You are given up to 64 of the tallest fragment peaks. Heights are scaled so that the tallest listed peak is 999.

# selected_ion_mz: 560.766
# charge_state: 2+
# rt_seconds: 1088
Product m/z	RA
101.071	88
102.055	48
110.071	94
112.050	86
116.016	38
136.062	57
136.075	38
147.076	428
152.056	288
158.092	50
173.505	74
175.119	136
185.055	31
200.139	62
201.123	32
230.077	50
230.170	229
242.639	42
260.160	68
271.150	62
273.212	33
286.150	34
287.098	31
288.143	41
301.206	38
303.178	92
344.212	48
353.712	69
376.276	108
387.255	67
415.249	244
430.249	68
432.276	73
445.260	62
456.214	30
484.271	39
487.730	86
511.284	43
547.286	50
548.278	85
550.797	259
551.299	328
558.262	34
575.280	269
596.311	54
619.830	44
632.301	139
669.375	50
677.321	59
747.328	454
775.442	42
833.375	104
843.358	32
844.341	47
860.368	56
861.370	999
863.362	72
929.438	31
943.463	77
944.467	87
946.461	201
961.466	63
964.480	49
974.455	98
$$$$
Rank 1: [TMT6plex]-GGAC[Carbamidomethyl]GDNIQ
Reliability: very strong, 99%
Could also be: n/a
Chemical formula: C41[13C]4H74N13[15N]O17S; Cleavages seen: 7 of 8; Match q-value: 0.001; Source protein: BCAS3 microtubule associated cell migration factor (BCAS3, Q9H6U6); Residues: 255-263; Measured neutral mass: 1119.517 Da; Stretches of unproven order: G1-G2
Peaks accounted for: 861.370 b7; 747.328 b6; 147.076 y1; 575.280 b4; 415.249 b3; 230.170 tag ion; 946.461 a8; 632.301 b5; 833.375 a7; 974.455 b8; 101.071 imm(Q); 260.160 y2; 387.255 a3; 230.077 internal DN; 547.286 a4; 344.212 b2; 844.341 b7-NH3; 843.358 b7-H2O; 287.098 internal GDN

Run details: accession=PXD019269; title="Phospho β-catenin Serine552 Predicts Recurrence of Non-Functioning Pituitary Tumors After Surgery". Species sampled: Homo sapiens. Recorded for this sample: material: pituitary tumour tissue; clinical group: non-functioning pituitary tumour; extract: TiO2 phosphopeptide enrichment; tmt channels: non-invasive/non-recurrent (126), invasive (127, 129), recurrent (130); fraction: bRPLC fraction 5. The digestion used trypsin. The spectra come from LTQ Orbitrap, and fragmentation was by HCD.